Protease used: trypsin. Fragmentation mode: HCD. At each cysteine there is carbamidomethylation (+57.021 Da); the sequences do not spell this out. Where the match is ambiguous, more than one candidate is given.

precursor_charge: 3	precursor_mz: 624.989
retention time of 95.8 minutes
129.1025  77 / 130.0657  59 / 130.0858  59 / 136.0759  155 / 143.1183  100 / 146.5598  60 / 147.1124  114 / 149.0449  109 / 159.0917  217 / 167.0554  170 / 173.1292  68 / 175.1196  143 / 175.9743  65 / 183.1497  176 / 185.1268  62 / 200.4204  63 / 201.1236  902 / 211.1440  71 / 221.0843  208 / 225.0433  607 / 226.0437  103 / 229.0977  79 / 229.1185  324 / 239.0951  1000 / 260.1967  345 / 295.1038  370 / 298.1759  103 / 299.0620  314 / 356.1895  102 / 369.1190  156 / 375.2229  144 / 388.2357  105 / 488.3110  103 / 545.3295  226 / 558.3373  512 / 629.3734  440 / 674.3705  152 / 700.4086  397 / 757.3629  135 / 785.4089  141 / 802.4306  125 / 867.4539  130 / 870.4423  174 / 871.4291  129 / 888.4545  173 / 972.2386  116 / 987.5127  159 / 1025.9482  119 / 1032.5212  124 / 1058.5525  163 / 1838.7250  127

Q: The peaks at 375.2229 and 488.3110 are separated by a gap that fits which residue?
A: Difference 113.0881, in line with leucine or isoleucine (L/I) (residue mass 113.0841).

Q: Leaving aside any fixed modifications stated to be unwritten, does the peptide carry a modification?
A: No.

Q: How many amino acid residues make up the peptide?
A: Residue count: 16.

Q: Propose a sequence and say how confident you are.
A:
- DLSPLWEMVQEGIDLK - very high

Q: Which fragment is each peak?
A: a2+ (201.1236) | y2+ (260.1967) | b2+ (229.1185) | y5+ (545.3295) | W immonium (159.0917) | y6+ (674.3705) | y3+ (375.2229) | y7-NH3+ (785.4089) | y7+ (802.4306) | y1+ (147.1124) | y4+ (488.3110) | y1-H2O+ (129.1025) | y1-NH3+ (130.0858)
Another precursor seems to contribute: IPSFGIDGTVALAAGLNVR (3+, m/z 624.35): y1+ (175.1196) | b2+ (211.1440) | b3+ (298.1759) | y5+ (558.3373) | y6+ (629.3734) | y7+ (700.4086) | b10+ (987.5127) | b11+ (1058.5525)